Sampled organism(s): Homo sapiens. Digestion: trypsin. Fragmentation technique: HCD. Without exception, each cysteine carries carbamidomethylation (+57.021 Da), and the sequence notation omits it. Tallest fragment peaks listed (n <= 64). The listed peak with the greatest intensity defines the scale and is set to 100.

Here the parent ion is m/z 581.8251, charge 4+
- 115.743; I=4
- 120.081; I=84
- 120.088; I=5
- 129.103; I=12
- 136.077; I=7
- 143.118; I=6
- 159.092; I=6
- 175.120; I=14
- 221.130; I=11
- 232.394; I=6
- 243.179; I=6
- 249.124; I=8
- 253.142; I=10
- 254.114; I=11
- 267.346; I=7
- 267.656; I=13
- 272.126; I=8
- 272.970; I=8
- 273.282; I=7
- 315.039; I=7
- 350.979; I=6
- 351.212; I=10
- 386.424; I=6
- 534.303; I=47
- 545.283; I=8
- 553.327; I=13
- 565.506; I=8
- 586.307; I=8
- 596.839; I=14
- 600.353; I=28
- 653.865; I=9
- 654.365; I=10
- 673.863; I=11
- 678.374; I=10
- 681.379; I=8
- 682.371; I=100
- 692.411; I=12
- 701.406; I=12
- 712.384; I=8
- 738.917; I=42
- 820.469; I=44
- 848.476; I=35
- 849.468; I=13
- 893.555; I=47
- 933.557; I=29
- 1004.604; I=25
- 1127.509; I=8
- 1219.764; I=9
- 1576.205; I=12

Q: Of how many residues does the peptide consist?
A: 21 residues in total.

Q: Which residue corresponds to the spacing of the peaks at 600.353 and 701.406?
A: Subtraction gives 101.053, which matches the residue mass of threonine (T) (101.048).

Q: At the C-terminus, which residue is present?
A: Arginine (R).

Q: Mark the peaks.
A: 175.120 y(1) +R | 692.411 y(5) | 820.469 y(6) +Q | 933.557 y(7) +I | 1004.604 y(8) +A | 553.327 y(9)^2 +T | 596.839 y(10)^2 +S | 653.865 y(11)^2 +N | 682.371 y(12)^2 +G | 738.917 y(13)^2 +I | 600.353 b(6) | 701.406 b(7) +T | 351.212 b(7)^2 | 848.476 b(8) +F | 673.863 y(12)-NH3^2 | 143.118 a(2) | 221.130 internal TF-CO | 249.124 internal TF | 120.081 imm. F | 654.365 y(11)^2 M+1

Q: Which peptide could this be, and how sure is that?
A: GLKMAVTFIGNSTAIQELFKR
Reliability: 99%

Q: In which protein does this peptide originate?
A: Tubulin beta chain (TUBB, P07437), residues 360 to 380.

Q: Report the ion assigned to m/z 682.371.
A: Identity of m/z 682.371: y(12)^2 - the last 12 residues (GNSTAIQELFKR), charge 2+.